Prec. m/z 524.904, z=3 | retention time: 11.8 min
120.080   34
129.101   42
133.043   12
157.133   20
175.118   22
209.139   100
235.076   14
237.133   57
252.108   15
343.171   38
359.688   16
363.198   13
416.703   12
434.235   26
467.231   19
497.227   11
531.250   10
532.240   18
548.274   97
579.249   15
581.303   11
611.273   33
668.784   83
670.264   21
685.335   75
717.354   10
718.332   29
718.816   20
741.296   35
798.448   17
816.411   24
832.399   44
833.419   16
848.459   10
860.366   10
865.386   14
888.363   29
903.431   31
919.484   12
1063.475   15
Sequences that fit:
  HVDSAC[Carbamidomethyl]AFHNASTR (99%)
Mods: carbamidomethylation on C6
Formula: C64H97N23O22S
Calculated monoisotopic mass: 1571.6899 Da
Matched intensity: 76%
Bonds covered: 11 of 13
Neutral mass: 1571.690 Da
Assignments:
120.080   34 = immonium F
129.101   42 = unassigned
133.043   12 = immonium C(cam)
157.133   20 = unassigned
175.118   22 = y1+
209.139   100 = a2+
235.076   14 = unassigned
237.133   57 = b2+
252.108   15 = int HN
343.171   38 = y6++
359.688   16 = unassigned
363.198   13 = y3+
416.703   12 = y7++
434.235   26 = y4+
467.231   19 = unassigned
497.227   11 = unassigned
531.250   10 = y5-NH3+
532.240   18 = y9++
548.274   97 = y5+
579.249   15 = unassigned
581.303   11 = unassigned
611.273   33 = y11++
668.784   83 = y12++
670.264   21 = b6+
685.335   75 = y6+
717.354   10 = unassigned
718.332   29 = y13++
718.816   20 = unassigned
741.296   35 = b7+
798.448   17 = unassigned
816.411   24 = unassigned
832.399   44 = y7+
833.419   16 = unassigned
848.459   10 = unassigned
860.366   10 = a8+
865.386   14 = unassigned
888.363   29 = b8+
903.431   31 = y8+
919.484   12 = unassigned
1063.475   15 = y9+

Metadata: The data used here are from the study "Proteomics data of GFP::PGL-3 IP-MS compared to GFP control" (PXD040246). organism=Caenorhabditis elegans. Sample details: material: embryos; treatment: heat stress (26 °C); extract: GFP-Trap immunoprecipitation. Peptides were generated by digestion with trypsin. The spectra come from Orbitrap Exploris 480, and fragmentation was by HCD.